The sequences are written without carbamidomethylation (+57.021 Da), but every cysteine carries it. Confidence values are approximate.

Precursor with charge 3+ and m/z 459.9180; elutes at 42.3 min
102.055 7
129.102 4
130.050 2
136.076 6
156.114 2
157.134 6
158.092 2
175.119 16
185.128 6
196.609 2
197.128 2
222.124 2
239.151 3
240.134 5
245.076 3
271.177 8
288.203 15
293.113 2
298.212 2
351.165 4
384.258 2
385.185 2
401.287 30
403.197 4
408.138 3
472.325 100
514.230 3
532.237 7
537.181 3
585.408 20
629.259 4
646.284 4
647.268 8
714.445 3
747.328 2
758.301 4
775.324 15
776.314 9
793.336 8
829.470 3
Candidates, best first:
- QKYEDEIALLR (confidence 0.99)
Error: +1.6 ppm | Share of listed intensity explained: 90% | From protein: Transcriptional repressor Tup1 N-terminal domain-containing protein (SMACR_07111, A0A8S8ZQ94) | Organism: Sordaria macrospora
Matched peaks: [(472.325, "y4"), (401.287, "y3"), (585.408, "y5"), (175.119, "y1"), (775.324, "b6-H2O"), (288.203, "y2"), (776.314, "b6-NH3"), (793.336, "b6"), (647.268, "b5-NH3"), (271.177, "y2-NH3"), (102.055, "E immonium"), (532.237, "b4-NH3"), (157.134, "int IA-CO"), (185.128, "int IA"), (136.076, "Y immonium"), (240.134, "b2-NH3"), (403.197, "b3-NH3"), (646.284, "b5-H2O"), (245.076, "int ED"), (239.151, "b2-H2O"), (714.445, "y6"), (537.181, "int YEDE"), (829.470, "y7"), (408.138, "int YED"), (298.212, "int IAL"), (293.113, "int YE"), (158.092, "y1-NH3"), (384.258, "y3-NH3")]

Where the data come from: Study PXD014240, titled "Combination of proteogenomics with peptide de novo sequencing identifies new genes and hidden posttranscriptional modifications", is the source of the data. The sample comes from Sordaria macrospora. The protease here was trypsin.